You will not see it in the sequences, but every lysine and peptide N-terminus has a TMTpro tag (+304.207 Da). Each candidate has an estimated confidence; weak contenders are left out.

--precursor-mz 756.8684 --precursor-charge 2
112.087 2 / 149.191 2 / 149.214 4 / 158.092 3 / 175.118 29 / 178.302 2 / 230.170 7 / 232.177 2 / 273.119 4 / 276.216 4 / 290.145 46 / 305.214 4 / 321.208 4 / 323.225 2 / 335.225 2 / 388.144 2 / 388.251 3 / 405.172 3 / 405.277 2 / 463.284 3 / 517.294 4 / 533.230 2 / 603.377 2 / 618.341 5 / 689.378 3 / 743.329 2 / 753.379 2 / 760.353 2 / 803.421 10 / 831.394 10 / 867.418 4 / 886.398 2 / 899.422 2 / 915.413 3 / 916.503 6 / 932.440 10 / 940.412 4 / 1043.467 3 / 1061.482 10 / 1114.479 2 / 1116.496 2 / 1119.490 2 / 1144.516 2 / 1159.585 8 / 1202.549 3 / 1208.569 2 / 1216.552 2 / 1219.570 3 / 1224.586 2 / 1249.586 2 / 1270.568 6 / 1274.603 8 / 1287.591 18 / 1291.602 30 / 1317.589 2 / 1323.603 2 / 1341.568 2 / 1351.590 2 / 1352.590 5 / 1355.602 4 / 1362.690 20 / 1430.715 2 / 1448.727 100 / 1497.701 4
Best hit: M[+15.9949]ETANLQDDR - firm
Mods: oxidation on M1; Chemical formula: C54[13C]7H102N16[15N]2O24S; Mass error: +0.8 ppm; Explained intensity: 39%; Protein match: PHD finger protein 3 (Phf3, B2RQG2); Neutral mass: 1511.722 Da; Order not fixed by the main ion series: none
Peak assignments:
mz,ion
175.118,y1
290.145,y2
405.172,y3
533.230,y4
760.353,y6
831.394,y7
932.440,y8
1061.482,y9
753.379,b4
867.418,b5
158.092,y1-NH3
273.119,y2-NH3
388.144,y3-NH3
743.329,y6-NH3
915.413,y8-NH3
1043.467,y9-H2O
517.294,b2-CH4SO
618.341,b3-CH4SO
689.378,b4-CH4SO
803.421,b5-CH4SO
916.503,b6-CH4SO
1159.585,b8-CH4SO
112.087,R-NH3 immonium
305.214,cleaved tag

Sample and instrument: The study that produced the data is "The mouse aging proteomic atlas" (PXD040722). Organism(s): Mus musculus. Recorded for this sample: strain: C57BL/6J; genotype: wild type; mixed in run: ages 6, 15, 24 and 30 months. The enzyme used for digestion was trypsin. Which instrument? Orbitrap Fusion Lumos.